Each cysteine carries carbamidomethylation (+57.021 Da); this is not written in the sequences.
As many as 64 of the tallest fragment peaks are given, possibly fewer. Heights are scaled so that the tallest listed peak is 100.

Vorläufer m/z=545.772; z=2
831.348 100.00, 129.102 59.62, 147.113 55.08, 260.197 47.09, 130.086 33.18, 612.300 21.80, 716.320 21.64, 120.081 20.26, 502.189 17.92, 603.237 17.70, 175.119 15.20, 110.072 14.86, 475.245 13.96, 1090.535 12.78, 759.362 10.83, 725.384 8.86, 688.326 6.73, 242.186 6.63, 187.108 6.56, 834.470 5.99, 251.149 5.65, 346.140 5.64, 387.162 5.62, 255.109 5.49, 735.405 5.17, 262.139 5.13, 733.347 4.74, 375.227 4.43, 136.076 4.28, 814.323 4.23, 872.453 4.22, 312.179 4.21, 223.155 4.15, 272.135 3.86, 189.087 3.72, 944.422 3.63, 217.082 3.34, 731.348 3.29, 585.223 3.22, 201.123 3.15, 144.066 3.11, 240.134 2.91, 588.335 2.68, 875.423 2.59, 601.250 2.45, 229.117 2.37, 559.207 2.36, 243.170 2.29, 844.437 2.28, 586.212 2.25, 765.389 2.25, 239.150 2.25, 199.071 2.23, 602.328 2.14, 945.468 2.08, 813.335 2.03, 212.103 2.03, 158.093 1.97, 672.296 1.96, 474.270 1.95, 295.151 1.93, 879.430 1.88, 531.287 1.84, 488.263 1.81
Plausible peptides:
1. DRDDTIDLK - confident, 99%
Mods: none
Molecular formula: C44H75N13O19
Theoretical neutral mass: 1089.5302 Da
Backbone bonds with an ion: 8 of 8
Source protein: MOG interacting and ectopic P-granules protein 1 (LOC118274644, A0A2H1V2N8)
Protein's organism: Spodoptera frugiperda
Measured neutral mass: 1089.529 Da
Order not shown by the fragments: none
Annotated peaks:
  831.348 b7
  129.102 y1-H2O
  147.113 y1
  260.197 y2
  130.086 y1-NH3
  716.320 b6
  502.189 b4
  603.237 b5
  1090.535 parent
  688.326 a6
  242.186 y2-H2O
  387.162 b3
  255.109 b2-NH3
  375.227 y3
  814.323 b7-NH3
  272.135 b2
  189.087 int. DT-CO
  217.082 int. DT
  585.223 b5-H2O
  201.123 int. ID-CO
  229.117 int. ID
  243.170 y2-NH3
  586.212 b5-NH3
  199.071 int. DT-H2O
  813.335 b7-H2O
  488.263 y8(2+)

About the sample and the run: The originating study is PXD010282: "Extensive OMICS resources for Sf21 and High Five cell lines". Species listed for the study: Spodoptera frugiperda and Trichoplusia ni. Conditions of this sample: strain: Sf21; material: cells; extract: tryptic peptides, high pH reversed-phase prefractionated; method: MaxQuant Andromeda peak list, HCD FTMS. Protease: trypsin. These are deconvoluted peaks, so an ion of higher charge, the precursor included, can appear at its 1+ m/z.